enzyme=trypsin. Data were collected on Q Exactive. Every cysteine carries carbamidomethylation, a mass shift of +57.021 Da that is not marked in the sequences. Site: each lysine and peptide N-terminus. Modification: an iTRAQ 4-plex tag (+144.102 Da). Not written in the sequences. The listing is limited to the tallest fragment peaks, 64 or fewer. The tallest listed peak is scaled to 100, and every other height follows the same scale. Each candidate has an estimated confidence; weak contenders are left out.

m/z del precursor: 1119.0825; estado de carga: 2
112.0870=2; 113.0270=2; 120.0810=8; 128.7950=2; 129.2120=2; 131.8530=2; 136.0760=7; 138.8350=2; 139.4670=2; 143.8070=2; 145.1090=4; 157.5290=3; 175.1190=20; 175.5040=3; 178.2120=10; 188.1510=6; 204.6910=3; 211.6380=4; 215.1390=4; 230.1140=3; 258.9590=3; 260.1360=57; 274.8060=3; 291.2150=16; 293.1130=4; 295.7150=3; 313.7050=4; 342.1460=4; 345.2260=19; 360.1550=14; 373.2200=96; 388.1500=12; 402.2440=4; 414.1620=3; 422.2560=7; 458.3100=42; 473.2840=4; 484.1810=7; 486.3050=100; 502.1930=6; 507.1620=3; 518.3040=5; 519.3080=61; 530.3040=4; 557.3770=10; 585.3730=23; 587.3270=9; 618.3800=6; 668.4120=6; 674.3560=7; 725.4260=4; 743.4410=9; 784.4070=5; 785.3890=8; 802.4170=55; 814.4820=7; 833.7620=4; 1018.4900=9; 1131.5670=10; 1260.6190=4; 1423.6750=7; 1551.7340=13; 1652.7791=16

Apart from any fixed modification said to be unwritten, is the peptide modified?
No reportable modification.

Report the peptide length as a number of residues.
Length: 21 residues.

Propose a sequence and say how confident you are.
#1 DLLVTGAYEITDQSGGAGGLR (almost certain, 99%)

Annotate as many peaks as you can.
175.1190	y1
345.2260	y3
402.2440	y4
473.2840	y5
530.3040	y6
587.3270	y7
674.3560	y8
802.4170	y9
1018.4900	y11
1131.5670	y12
1260.6190	y13
1423.6750	y14
1551.7340	y16
1652.7791	y17
260.1360	b1
373.2200	b2
486.3050	b3
585.3730	b4
743.4410	b6
814.4820	b7
784.4070	y9-H2O
785.3890	y9-NH3
668.4120	b5-H2O
725.4260	b6-H2O
458.3100	a3
557.3770	a4
215.1390	int(IT)
230.1140	int(TGA)
293.1130	int(YE)
112.0870	immonium R-NH3
136.0760	immonium Y
145.1090	whole tag

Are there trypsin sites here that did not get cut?
It has none.

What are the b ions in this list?
b1, b2, b3, b4, b6 and b7.

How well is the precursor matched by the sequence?
Calc. m/z 1119.0801, error +2.1 ppm.